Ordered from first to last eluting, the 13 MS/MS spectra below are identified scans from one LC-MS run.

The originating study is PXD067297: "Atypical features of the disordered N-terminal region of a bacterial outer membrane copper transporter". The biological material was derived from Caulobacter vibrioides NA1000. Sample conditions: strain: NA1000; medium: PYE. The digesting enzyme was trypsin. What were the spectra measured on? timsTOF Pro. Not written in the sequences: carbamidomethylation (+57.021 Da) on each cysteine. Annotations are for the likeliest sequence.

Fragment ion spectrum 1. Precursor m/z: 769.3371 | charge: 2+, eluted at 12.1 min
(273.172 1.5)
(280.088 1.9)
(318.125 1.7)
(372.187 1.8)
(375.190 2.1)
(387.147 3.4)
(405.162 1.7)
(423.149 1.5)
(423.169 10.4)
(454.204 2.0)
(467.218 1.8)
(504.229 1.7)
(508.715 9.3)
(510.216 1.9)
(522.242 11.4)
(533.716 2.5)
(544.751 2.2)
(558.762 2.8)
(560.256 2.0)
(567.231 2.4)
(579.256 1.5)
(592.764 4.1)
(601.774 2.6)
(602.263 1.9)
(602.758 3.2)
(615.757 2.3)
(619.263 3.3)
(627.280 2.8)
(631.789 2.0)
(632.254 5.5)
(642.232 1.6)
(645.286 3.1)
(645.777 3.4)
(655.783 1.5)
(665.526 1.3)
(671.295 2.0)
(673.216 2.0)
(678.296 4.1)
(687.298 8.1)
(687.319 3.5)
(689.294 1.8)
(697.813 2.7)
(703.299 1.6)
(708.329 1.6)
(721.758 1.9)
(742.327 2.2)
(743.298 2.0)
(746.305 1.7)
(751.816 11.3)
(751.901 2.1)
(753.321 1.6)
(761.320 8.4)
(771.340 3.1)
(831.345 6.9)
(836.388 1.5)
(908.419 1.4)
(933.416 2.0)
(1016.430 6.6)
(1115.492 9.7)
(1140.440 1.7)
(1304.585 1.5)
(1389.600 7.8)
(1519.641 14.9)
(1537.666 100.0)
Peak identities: 318.125 [y3-H2O+], 372.187 [internal GQVS], 375.190 [internal VSST], 405.162 [y4-H2O+], 423.169 [y4+], 504.229 [y5-H2O+], 508.715 [b10++], 522.242 [y5+], 592.764 [b12-H2O++], 601.774 [b12++], 632.254 [b6+], 645.286 [b13++], 687.298 [b14-NH3++], 703.299 [b7+], 831.345 [b8+], 1016.430 [b10+], 1115.492 [b11+], 1537.666 [p+]
Call: HNGHDAAQGQVSSTE
Certainty: near certain
Runners-up: nothing close

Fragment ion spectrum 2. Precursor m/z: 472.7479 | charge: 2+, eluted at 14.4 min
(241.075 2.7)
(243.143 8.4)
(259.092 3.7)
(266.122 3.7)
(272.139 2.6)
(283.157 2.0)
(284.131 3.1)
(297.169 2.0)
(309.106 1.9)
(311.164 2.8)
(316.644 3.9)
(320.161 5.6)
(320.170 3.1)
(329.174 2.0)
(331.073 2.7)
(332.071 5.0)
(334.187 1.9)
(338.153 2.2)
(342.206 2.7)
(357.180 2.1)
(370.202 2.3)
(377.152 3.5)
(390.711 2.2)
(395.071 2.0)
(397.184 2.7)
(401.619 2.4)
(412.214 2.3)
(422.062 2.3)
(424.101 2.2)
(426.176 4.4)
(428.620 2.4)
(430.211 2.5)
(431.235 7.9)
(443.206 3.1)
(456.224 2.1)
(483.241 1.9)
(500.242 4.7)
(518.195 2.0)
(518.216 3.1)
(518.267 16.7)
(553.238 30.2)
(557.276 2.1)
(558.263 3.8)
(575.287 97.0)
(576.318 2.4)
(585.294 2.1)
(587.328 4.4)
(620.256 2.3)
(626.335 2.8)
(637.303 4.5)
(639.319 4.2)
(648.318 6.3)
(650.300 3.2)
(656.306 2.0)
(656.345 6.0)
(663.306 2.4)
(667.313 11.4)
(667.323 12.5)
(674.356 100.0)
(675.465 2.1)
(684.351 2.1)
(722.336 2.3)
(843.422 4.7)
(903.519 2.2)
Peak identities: 431.235 [y4+], 518.267 [y5+], 557.276 [y6-H2O+], 558.263 [y6-NH3+], 575.287 [y6+], 656.345 [y7-H2O+], 674.356 [y7+]
Call: GGGVVGSNAAR
Certainty: very likely
Runners-up: nothing close

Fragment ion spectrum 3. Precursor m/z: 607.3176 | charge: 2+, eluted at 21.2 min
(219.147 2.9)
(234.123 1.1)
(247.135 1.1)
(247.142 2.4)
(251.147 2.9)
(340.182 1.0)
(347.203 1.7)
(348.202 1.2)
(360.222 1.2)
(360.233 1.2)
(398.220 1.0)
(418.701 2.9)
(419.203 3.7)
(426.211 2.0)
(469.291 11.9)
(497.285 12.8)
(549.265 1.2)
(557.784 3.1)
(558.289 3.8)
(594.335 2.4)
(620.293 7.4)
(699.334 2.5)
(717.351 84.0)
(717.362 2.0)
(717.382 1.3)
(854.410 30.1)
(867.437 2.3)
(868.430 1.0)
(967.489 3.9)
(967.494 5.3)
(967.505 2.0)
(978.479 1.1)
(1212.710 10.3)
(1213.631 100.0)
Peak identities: 219.147 [a2+], 247.142 [b2+], 251.147 [internal LH], 347.203 [y3+], 348.202 [internal LHP], 360.233 [b3+], 398.220 [internal FLH], 418.701 [y8-H2O++], 419.203 [y8-NH3++], 469.291 [a4+], 497.285 [b4+], 549.265 [y5+], 557.784 [y10++], 558.289 [y10++ isotope], 594.335 [b5+], 620.293 [y6+], 699.334 [y7-H2O+], 717.351 [y7+], 854.410 [y8+], 867.437 [b8+], 967.494 [y9+], 1213.631 [p+]
Call: VFLHPASDTAR
Certainty: near certain
Runners-up: nothing close

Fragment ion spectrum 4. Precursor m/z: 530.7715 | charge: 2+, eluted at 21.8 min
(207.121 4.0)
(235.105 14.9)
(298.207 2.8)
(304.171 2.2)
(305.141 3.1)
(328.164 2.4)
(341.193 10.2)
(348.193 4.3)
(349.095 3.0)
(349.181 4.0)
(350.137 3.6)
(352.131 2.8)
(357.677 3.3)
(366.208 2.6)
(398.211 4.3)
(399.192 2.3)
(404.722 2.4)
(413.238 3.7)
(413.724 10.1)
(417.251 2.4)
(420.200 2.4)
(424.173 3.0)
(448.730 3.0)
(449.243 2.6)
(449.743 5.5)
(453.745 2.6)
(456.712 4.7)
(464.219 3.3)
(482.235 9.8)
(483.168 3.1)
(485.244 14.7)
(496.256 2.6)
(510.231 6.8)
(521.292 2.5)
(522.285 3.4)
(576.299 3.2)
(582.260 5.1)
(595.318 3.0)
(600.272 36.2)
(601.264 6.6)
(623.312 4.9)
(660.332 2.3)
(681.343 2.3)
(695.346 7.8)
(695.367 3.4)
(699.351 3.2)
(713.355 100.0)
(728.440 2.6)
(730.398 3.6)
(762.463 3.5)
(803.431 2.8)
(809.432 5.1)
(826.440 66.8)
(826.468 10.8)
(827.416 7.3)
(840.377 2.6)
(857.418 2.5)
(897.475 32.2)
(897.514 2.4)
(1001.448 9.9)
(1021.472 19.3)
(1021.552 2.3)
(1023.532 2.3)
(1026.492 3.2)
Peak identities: 235.105 [b2+], 341.193 [y3+], 348.193 [b3+], 398.211 [y4+], 404.722 [y8-H2O++], 413.238 [internal ALLD], 413.724 [y8++], 420.200 [b8-H2O++], 449.243 [y9++], 485.244 [y5+], 576.299 [b5+], 582.260 [y6-H2O+], 600.272 [y6+], 695.346 [y7-H2O+], 713.355 [y7+], 826.440 [y8+], 857.418 [b8+], 897.475 [y9+]
Call: YALLDSGHGK
Certainty: near certain
Runners-up: nothing close

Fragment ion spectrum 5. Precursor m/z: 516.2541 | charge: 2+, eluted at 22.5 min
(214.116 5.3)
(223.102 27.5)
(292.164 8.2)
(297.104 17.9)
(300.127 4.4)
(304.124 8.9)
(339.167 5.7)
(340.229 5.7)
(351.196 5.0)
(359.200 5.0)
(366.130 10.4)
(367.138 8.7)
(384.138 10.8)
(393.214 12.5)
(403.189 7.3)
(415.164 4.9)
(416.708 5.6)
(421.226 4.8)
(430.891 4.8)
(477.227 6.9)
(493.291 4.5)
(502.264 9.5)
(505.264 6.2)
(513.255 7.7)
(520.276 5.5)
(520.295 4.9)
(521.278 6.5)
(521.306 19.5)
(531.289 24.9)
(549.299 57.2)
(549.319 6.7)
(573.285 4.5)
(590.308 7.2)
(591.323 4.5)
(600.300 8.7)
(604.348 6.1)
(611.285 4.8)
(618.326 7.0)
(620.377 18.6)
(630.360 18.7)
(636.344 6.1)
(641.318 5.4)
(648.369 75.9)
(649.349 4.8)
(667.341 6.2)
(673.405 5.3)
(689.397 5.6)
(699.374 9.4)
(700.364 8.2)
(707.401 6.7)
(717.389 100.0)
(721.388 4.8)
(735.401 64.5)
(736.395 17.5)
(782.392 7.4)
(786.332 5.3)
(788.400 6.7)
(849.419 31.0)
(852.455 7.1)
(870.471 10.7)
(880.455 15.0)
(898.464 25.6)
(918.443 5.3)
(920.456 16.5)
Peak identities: 292.164 [b2+], 297.104 [y2+], 359.200 [b7-H2O++], 366.130 [y3-H2O+], 384.138 [y3+], 521.306 [a5+], 531.289 [b5-H2O+], 549.299 [b5+], 620.377 [a6+], 630.360 [b6-H2O+], 648.369 [b6+], 707.401 [a7+], 717.389 [b7-H2O+], 735.401 [b7+], 870.471 [a8+], 880.455 [b8-H2O+], 898.464 [b8+]
Call: KYGTVVSYD
Certainty: near certain
Runners-up: nothing close

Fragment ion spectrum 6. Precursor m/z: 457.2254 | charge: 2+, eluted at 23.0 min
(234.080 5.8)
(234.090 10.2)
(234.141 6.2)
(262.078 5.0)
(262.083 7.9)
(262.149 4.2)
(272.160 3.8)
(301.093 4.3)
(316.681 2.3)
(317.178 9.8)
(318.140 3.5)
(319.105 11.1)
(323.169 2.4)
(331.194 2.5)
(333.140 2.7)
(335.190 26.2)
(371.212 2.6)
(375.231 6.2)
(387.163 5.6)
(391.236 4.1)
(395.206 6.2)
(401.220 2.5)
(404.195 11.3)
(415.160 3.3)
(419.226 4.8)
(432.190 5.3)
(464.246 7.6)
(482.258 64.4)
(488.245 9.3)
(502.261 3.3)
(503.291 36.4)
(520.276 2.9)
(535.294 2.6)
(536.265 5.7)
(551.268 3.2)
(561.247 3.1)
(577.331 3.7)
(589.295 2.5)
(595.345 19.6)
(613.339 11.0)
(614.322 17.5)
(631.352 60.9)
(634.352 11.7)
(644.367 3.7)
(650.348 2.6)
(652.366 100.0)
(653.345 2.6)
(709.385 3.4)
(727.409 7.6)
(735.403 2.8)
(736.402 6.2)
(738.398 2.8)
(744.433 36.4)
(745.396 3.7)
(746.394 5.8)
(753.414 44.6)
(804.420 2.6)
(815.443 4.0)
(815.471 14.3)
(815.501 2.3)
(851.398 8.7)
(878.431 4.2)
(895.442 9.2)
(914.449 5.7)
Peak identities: 234.090 [a2+], 234.141 [y2+], 262.083 [b2+], 272.160 [internal TGI], 301.093 [b3-H2O+], 317.178 [y3-H2O+], 319.105 [b3+], 335.190 [y3+], 404.195 [a4+], 419.226 [internal TGIF], 432.190 [b4+], 464.246 [y4-H2O+], 482.258 [y4+], 561.247 [b5-H2O+], 577.331 [y5-H2O+], 595.345 [y5+], 634.352 [y6-H2O+], 652.366 [y6+], 735.403 [y7-H2O+], 736.402 [y7-NH3+], 753.414 [y7+]
Call: CTGIFTSK
Certainty: near certain
Runners-up: nothing close

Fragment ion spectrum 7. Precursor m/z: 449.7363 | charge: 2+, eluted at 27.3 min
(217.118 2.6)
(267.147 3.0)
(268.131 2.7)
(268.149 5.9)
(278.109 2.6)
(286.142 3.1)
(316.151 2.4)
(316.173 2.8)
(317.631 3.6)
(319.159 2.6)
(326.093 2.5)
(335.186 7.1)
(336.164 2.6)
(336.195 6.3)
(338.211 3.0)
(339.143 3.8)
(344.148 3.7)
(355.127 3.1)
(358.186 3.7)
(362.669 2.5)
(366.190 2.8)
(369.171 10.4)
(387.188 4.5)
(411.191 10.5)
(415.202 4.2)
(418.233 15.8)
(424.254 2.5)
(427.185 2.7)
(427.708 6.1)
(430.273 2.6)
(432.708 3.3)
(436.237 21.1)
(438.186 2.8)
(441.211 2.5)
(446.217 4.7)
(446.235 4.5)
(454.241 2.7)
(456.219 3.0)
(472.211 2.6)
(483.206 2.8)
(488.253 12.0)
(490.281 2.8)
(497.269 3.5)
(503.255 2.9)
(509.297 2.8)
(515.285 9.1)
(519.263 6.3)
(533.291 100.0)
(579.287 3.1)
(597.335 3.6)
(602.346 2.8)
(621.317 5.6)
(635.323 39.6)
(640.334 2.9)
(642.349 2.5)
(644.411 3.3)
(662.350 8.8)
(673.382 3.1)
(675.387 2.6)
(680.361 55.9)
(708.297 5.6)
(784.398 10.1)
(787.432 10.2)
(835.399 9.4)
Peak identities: 267.147 [y5++], 335.186 [y3+], 387.188 [internal PTST], 418.233 [y4-H2O+], 436.237 [y4+], 515.285 [y5-H2O+], 533.291 [y5+], 662.350 [y6-H2O+], 680.361 [y6+]
Call: AFFPTSTK
Certainty: very likely
Runners-up: nothing close

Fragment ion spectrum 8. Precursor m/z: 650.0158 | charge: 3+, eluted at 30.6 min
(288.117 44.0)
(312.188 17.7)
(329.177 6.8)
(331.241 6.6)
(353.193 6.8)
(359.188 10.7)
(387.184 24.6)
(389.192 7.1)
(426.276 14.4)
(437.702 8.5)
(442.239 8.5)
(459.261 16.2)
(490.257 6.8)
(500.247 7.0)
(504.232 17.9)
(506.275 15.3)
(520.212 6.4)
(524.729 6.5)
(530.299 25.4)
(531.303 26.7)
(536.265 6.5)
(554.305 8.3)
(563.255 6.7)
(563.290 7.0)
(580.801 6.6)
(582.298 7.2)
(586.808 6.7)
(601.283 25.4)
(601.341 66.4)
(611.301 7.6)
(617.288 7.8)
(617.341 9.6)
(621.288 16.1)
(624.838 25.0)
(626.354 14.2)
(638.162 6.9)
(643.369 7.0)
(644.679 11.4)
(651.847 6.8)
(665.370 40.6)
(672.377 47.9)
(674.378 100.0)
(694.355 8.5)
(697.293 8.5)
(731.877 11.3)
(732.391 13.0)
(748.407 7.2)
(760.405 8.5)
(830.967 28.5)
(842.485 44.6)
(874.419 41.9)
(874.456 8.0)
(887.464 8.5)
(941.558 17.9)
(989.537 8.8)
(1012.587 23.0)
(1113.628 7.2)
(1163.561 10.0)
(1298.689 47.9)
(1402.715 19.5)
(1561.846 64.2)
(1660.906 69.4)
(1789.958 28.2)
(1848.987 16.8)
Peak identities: 288.117 [b3+], 387.184 [b4+], 442.239 [y4-NH3+], 459.261 [y4+], 506.275 [internal PHTAV], 530.299 [y5+], 554.305 [y17+++], 563.290 [internal PHTAVG], 582.298 [b12++], 601.283 [b6+], 601.341 [y6+], 617.341 [y13-NH3++], 665.370 [y14-H2O++], 672.377 [y7+], 674.378 [y14++], 731.877 [y15++], 830.967 [y17++], 842.485 [y9+], 887.464 [b19++], 941.558 [y10+], 1012.587 [y11+], 1113.628 [y12+], 1163.561 [b12+], 1561.846 [y16+], 1660.906 [y17+], 1789.958 [y18+]
Call: TGEVVDPHTAVGLAAAQGVR
Certainty: near certain
Runners-up: nothing close

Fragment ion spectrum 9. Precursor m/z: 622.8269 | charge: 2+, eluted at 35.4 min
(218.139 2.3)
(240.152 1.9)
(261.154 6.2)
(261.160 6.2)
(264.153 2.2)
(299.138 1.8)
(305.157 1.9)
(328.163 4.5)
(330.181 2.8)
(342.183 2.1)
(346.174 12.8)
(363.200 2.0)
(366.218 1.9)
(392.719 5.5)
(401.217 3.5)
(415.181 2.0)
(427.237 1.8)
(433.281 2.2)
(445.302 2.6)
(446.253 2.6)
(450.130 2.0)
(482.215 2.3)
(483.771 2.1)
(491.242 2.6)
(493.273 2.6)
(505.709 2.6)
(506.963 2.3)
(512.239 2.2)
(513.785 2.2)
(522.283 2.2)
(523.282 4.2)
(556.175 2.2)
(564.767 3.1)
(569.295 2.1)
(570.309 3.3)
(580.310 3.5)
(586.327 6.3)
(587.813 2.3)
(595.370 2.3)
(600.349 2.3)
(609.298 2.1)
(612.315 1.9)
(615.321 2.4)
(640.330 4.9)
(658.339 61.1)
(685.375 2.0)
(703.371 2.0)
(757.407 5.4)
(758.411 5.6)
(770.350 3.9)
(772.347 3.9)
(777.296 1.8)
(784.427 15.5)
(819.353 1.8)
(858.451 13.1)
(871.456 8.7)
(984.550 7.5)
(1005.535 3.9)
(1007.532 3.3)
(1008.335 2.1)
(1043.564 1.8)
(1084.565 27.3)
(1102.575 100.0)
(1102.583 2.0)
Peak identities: 328.163 [internal PFT-H2O], 346.174 [internal PFT], 415.181 [internal DDIA], 446.253 [y4+], 640.330 [y6-H2O+], 658.339 [y6+], 757.407 [y7+], 858.451 [y8+], 1005.535 [y9+], 1084.565 [y10-H2O+], 1102.575 [y10+]
Call: AAPFTVPDDIAK
Certainty: near certain
Runners-up: nothing close

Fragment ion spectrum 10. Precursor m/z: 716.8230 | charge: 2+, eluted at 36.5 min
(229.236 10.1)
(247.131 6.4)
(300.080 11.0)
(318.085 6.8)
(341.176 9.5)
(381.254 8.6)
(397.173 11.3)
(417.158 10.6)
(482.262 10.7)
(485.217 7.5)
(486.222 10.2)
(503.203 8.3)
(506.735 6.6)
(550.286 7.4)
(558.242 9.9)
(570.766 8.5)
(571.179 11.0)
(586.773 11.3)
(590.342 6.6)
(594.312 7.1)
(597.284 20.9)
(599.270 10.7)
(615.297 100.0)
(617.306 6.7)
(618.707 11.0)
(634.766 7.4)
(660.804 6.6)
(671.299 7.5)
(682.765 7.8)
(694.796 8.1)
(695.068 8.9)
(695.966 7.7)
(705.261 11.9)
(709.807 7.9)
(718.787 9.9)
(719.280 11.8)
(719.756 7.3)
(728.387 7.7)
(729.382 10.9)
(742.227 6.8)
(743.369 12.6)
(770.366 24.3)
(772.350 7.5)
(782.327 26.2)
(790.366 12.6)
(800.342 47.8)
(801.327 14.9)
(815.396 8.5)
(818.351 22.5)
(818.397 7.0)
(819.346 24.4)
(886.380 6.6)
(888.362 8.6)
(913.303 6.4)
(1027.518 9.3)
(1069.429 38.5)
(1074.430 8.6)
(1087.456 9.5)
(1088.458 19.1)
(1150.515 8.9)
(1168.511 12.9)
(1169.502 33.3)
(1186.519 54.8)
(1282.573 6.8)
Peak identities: 247.131 [y2+], 300.080 [b3-H2O+], 417.158 [b4+], 482.262 [internal PDGVL], 597.284 [y6-H2O+], 615.297 [y6+], 705.261 [b7+], 728.387 [y7+], 800.342 [b8-H2O+], 801.327 [b8-NH3+], 818.351 [b8+], 1069.429 [b11-H2O+], 1087.456 [b11+], 1168.511 [b12-H2O+], 1169.502 [b12-NH3+], 1186.519 [b12+], 1282.573 [b13-NH3+]
Call: DSDVSNSLPDGVLD
Certainty: very likely
Runners-up: nothing close

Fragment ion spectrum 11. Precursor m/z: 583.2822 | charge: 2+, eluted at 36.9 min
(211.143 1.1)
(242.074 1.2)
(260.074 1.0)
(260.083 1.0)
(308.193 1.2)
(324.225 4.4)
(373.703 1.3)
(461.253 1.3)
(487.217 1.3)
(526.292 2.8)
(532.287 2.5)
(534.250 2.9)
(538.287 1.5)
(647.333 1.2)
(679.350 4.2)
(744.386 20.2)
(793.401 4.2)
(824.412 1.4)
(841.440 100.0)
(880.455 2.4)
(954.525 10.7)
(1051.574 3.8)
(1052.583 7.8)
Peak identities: 242.074 [b3-H2O+], 260.083 [b3+], 461.253 [y4+], 487.217 [b5+], 532.287 [y5+], 679.350 [y6+], 793.401 [y7+]
Call: GSDLNFAGWAK
Certainty: very likely
Runners-up: nothing close

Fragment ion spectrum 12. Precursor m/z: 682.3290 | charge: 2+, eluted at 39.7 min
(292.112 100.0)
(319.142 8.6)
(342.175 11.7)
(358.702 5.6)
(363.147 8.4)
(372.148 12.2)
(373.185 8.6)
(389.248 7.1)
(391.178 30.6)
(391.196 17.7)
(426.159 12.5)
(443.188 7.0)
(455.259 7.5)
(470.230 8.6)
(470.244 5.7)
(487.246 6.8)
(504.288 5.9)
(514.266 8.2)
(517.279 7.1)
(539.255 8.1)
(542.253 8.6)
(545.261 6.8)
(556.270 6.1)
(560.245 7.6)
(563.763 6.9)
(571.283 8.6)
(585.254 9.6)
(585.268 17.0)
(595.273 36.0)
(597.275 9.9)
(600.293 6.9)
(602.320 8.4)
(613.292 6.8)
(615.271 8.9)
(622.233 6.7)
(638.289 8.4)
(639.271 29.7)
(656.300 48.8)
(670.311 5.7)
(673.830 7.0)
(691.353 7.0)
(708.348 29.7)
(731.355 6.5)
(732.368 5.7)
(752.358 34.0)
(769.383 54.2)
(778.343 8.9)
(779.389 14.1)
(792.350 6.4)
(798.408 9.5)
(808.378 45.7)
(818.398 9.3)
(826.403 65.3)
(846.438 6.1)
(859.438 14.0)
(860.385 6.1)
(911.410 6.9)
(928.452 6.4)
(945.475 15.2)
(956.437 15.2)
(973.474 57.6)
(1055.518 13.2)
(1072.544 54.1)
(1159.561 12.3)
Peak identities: 292.112 [y3+], 342.175 [b3+], 372.148 [internal QQD], 391.178 [y4+], 391.196 [internal GFVS], 443.188 [internal QQDA], 470.230 [b4+], 585.268 [b5+], 595.273 [y6+], 638.289 [b6-H2O+], 639.271 [b6-NH3+], 656.300 [b6+], 708.348 [y7+], 752.358 [b7-NH3+], 769.383 [b7+], 779.389 [y8+], 798.408 [a8+], 826.403 [b8+], 945.475 [a9+], 956.437 [b9-NH3+], 973.474 [b9+], 1055.518 [b10-NH3+], 1072.544 [b10+], 1159.561 [b11+]
Call: NVQQDALGFVSGE
Certainty: near certain
Runners-up: nothing close

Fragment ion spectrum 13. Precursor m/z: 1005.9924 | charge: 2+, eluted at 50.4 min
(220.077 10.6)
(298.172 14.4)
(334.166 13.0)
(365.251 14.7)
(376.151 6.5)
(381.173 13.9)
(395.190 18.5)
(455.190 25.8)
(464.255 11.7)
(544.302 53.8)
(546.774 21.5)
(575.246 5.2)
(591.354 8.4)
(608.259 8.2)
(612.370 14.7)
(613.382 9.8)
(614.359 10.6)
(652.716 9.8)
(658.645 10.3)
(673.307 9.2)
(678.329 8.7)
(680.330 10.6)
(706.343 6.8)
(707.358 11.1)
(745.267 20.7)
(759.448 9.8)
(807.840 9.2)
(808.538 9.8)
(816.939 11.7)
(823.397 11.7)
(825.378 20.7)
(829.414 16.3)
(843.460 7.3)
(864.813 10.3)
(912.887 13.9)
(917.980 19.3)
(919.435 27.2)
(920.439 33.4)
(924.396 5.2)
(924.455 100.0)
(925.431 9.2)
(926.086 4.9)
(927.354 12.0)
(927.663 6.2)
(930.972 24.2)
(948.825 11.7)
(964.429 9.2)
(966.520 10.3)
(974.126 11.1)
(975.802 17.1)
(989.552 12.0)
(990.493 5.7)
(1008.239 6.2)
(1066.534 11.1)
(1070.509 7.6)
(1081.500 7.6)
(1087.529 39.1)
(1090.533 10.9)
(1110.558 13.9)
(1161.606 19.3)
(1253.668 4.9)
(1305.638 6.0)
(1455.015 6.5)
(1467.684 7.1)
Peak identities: 334.166 [y3+], 376.151 [internal PDY], 381.173 [internal PAPD], 544.302 [y5+], 546.774 [b11++], 678.329 [b7+], 707.358 [y6+], 825.378 [b8+], 919.435 [y8+], 924.455 [b9+], 990.493 [y9+], 1087.529 [y10+], 1467.684 [b14+]
Call: HEPATAAFVPAPDYPLSLD
Certainty: very likely
Runners-up: nothing close